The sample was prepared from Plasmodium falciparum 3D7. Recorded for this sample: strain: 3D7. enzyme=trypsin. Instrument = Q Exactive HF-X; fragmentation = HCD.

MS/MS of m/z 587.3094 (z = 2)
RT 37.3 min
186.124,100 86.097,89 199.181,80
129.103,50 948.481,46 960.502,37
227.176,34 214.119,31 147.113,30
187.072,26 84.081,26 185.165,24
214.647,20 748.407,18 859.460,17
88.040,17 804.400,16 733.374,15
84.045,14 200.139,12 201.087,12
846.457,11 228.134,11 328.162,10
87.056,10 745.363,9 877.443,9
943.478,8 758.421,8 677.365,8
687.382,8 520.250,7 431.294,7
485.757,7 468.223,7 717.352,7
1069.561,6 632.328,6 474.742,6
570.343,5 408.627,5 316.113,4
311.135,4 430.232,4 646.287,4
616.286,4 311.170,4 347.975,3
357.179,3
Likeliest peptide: NVNLTENEIK (0.99)
Mods: none | Elemental formula: C49H84N14O19 | Share of listed intensity explained: 49% | Bond coverage: 5 of 9 | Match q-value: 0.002 | Neutral mass: 1172.604 Da | Residues whose order the peaks leave open: N1-V2, E6-I9
Assigned peaks: 147.11 -> y1; 632.33 -> y5; 733.37 -> y6; 846.46 -> y7; 960.50 -> y8; 214.12 -> b2; 328.16 -> b3; 129.10 -> y1-H2O; 943.48 -> y8-NH3; 311.14 -> b3-NH3; 87.06 -> a1; 186.12 -> a2; 357.18 -> internal NEI; 84.05 -> immonium E-H2O; 84.08 -> immonium K-NH3; 86.10 -> immonium L/I